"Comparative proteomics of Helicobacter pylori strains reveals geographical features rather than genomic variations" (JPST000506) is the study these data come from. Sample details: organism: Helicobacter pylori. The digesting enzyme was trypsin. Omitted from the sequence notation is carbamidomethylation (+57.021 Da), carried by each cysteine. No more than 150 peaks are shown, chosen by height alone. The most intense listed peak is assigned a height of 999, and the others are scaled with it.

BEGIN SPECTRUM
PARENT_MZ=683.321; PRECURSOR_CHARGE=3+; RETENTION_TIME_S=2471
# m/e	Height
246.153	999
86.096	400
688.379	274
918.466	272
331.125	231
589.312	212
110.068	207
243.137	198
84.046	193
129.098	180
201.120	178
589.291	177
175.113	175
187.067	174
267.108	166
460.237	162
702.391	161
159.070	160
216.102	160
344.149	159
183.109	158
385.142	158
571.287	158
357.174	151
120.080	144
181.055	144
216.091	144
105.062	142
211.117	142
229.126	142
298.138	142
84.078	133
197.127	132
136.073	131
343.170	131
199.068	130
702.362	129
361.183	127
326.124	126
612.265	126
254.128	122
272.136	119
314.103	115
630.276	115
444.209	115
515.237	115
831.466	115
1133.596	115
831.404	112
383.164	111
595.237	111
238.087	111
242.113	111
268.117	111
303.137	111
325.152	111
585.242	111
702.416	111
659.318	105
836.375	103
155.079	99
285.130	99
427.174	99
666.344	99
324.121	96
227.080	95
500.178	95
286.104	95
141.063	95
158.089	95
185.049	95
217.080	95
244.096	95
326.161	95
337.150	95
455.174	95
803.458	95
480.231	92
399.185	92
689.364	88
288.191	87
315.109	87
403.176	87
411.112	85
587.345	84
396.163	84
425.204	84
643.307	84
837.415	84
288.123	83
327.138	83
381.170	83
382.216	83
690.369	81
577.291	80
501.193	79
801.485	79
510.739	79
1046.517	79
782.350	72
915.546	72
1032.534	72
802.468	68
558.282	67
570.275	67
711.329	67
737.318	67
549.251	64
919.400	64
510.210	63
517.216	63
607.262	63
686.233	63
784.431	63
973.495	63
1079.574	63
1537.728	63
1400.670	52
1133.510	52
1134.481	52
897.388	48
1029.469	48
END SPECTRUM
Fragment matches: [(175.113, "y1"), (246.153, "y2"), (361.183, "y3"), (460.237, "y4"), (589.291, "y5"), (702.391, "y6"), (831.404, "y7"), (918.466, "y8"), (1046.517, "y9"), (1133.510, "y10"), (187.067, "b2"), (288.123, "b3"), (630.276, "b6"), (158.089, "y1-NH3"), (229.126, "y2-NH3"), (343.170, "y3-H2O"), (344.149, "y3-NH3"), (571.287, "y5-H2O"), (1029.469, "y9-NH3"), (515.237, "y9-NH3++"), (558.282, "y10-H2O++"), (1400.670, "y13-H2O"), (385.142, "b4-H2O"), (500.178, "b5-NH3"), (612.265, "b6-H2O"), (897.388, "b9-H2O"), (159.070, "a2"), (331.125, "TDN internal"), (357.174, "NLE internal"), (444.209, "TDNL internal"), (84.046, "imm. E-H2O"), (86.096, "imm. L/I")]
Best hit: DATDNLEGVSQSELEVDAR 99%
Chemical formula: C82H134N24O37 | Monoisotopic mass: 2046.9342 Da | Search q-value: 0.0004 | Species: Helicobacter pylori | Residues whose order the peaks leave open: D1-A2, D4-L6, E7-V9